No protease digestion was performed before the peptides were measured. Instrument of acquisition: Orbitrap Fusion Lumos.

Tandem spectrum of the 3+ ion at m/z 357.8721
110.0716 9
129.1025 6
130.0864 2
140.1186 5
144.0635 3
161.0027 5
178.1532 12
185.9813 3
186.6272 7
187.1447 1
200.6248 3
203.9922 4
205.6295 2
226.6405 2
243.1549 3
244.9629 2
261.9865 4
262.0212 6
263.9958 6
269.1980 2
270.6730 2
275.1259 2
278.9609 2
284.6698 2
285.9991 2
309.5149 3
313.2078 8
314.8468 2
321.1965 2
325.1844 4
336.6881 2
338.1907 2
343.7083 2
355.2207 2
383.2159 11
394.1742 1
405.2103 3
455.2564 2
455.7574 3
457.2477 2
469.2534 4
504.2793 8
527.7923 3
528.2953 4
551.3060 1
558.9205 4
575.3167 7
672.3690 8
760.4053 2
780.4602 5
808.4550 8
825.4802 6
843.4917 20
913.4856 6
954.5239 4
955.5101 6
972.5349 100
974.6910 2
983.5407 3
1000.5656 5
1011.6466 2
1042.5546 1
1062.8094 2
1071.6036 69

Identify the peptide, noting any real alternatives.
RRSPATREV
P(correct): 99%

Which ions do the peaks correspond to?
200.6248 [b3 2+], 284.6698 [b5 2+], 313.2078 [b2], 336.6881 [y6 2+], 383.2159 [b3-NH3], 469.2534 [b8-NH3 2+], 504.2793 [y4], 551.3060 [b5-NH3], 575.3167 [y5], 672.3690 [y6], 808.4550 [b7-NH3], 825.4802 [b7], 954.5239 [b8], 1071.6036 [p]

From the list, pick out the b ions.
b2, b3, b5, b7 and b8.